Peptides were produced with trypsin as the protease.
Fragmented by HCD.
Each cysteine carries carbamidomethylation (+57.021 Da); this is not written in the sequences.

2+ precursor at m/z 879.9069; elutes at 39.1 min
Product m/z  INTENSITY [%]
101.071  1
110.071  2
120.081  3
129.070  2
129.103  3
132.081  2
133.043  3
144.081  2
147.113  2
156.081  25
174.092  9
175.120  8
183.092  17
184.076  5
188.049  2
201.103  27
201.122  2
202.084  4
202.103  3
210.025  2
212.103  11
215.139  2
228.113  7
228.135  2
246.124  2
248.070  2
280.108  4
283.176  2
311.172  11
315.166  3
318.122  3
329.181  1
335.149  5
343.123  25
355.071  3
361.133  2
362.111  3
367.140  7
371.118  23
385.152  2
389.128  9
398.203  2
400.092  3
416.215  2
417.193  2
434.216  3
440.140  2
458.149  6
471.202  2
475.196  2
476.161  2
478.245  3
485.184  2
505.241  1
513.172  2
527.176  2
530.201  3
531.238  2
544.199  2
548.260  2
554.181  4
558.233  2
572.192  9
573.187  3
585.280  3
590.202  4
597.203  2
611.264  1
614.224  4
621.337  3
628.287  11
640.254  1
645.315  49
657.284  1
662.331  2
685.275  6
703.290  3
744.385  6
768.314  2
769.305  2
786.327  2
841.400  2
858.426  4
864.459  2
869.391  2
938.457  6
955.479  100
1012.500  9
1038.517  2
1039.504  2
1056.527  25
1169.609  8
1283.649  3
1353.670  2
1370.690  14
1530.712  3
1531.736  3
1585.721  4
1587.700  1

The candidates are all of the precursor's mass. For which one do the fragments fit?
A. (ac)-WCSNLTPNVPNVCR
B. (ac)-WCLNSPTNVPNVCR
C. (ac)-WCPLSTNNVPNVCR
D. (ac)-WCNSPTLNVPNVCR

(ac)-WCSNLTPNVPNVCR, listed as A. Totals of matched b and y ions: 18 for A, 12 for B, 10 for C and 12 for D.

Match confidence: 99%
Marked peaks: 175.120 (y1) | 335.149 (y2) | 434.216 (y3) | 548.260 (y4) | 645.315 (y5) | 744.385 (y6) | 858.426 (y7) | 955.479 (y8) | 478.245 (y8 2+) | 1056.527 (y9) | 1169.609 (y10) | 1283.649 (y11) | 1370.690 (y12) | 1530.712 (y13) | 389.128 (b2) | 476.161 (b3) | 590.202 (b4) | 703.290 (b5) | 318.122 (y2-NH3) | 417.193 (y3-NH3) | 531.238 (y4-NH3) | 628.287 (y5-NH3) | 841.400 (y7-NH3) | 938.457 (y8-NH3) | 1038.517 (y9-H2O) | 1039.504 (y9-NH3) | 1353.670 (y12-NH3) | 371.118 (b2-H2O) | 458.149 (b3-H2O) | 572.192 (b4-H2O) | 573.187 (b4-NH3) | 685.275 (b5-H2O) | 786.327 (b6-H2O) | 201.103 (a1) | 361.133 (a2) | 202.084 (SN internal) | 212.103 (PN internal) | 215.139 (LT internal) | 228.135 (NL internal) | 248.070 (CS internal) | 311.172 (PNV internal) | 315.166 (SNL internal) | 329.181 (NLT internal) | 362.111 (CSN internal) | 416.215 (SNLT internal) | 471.202 (PNVC internal) | 475.196 (CSNL internal) | 621.337 (PNVPNV internal) | 133.043 (imm C(cam))